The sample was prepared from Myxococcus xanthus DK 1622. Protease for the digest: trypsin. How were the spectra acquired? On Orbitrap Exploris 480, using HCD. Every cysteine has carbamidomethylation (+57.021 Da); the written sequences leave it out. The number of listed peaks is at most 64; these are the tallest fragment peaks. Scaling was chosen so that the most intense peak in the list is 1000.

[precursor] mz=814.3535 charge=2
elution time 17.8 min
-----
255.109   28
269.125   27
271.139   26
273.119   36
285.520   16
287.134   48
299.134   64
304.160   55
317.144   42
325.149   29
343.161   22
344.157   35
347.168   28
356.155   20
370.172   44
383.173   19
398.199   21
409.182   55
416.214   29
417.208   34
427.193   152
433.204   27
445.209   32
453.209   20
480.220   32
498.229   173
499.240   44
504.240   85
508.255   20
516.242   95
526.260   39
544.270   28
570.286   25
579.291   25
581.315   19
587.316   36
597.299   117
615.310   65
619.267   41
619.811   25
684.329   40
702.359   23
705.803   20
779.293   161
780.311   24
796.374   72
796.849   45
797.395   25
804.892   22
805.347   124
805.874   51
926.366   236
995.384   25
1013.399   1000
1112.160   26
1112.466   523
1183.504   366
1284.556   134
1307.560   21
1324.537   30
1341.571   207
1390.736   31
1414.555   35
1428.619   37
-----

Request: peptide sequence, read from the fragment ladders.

Taking the precursor at m/z 814.3535 with its charge of 2+, we get a neutral mass of 1626.692 Da.

y series | from C-terminus | start H2O + H+ (19.018):
y2 304.160: +285.142 = a gap that could be E + R, or V + W
y3 433.204: +129.044 = E
y4 504.240: +71.036 = A
y5 619.267: +115.027 = D
y6 779.293: +160.026 = C(+57.02)
y7 926.366: +147.073 = F
y8 1013.399: +87.033 = S
y9 1112.466: +99.067 = V
y10 1183.504: +71.038 = A
y11 1284.556: +101.052 = T
y12 1341.571: +57.015 = G
y13 1428.619: +87.048 = S
Mass difference, last y ion to MH+: 199.08 = a gap that could be A + Q

With a proton (1.007) as the starting point, the b ladder from the N-terminus reads:
b? 287.134: +286.127 = an unresolved gap
b? 344.157: +57.023 = G
b? 445.209: +101.052 = T
b? 516.242: +71.033 = A
b? 615.310: +99.068 = V
b? 1324.537: +709.227 = an unresolved gap
MH+ - H2O - last b ion: 285.15 = a gap that could be E + R, or V + W

These steps get as far as [gap 199.08]SGTAVSFCDAE[gap 285.142], leaving the gaps open.

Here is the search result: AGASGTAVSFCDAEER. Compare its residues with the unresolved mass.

AGA accounts for the 199.08 gap (calc. 199.096).
ER accounts for the 285.142 gap (calc. 285.144).
Peptide mass: 1626.694 Da (calculated).

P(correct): 99%
Interpreted peaks: 1013.399 -> y8, 1112.466 -> y9, 1183.504 -> y10, 926.366 -> y7, 1341.571 -> y12, 498.229 -> b7-H2O, 779.293 -> y6, 427.193 -> b6-H2O, 1284.556 -> y11, 805.347 -> prec-H2O^2, 597.299 -> b8-H2O, 516.242 -> b7, 504.240 -> y4, 615.310 -> b8, 304.160 -> y2, 287.134 -> b4, 317.144 -> internal-ASGT, 619.267 -> y5, 684.329 -> b9-H2O, 1428.619 -> y13, 587.316 -> a8, 273.119 -> internal-GASG, 344.157 -> b5, 417.208 -> a6, 445.209 -> b6, 1324.537 -> b14, 433.204 -> y3, 269.125 -> b4-H2O, 995.384 -> y8-H2O, 705.803 -> y13-H2O^2